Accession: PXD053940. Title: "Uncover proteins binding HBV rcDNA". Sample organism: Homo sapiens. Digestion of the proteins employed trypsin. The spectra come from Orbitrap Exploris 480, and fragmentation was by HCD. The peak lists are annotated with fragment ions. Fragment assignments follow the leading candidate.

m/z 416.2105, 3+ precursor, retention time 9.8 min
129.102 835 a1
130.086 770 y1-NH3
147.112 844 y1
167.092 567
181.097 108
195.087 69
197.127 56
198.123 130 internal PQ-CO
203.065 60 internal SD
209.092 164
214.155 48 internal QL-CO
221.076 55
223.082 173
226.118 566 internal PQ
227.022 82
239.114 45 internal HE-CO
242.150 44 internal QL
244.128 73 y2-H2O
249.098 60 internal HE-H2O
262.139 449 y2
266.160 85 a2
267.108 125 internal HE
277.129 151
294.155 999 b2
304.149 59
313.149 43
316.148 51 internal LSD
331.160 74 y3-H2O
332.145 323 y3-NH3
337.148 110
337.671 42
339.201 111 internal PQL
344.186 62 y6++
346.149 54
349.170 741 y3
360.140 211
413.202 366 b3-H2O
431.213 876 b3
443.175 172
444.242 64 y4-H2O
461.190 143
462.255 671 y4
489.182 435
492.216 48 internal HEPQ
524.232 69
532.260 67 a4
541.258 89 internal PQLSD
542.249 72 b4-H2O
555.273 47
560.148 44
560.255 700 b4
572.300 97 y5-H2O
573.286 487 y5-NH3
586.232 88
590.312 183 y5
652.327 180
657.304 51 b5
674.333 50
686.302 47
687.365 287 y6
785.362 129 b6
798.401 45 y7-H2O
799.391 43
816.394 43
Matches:
#1 (cam)-VHHEPQLSDK, 0.60
#2 VH(cam)HEPQLSDK, 0.15
#3 something else, 0.25
Precursor neutral mass: 1245.610 Da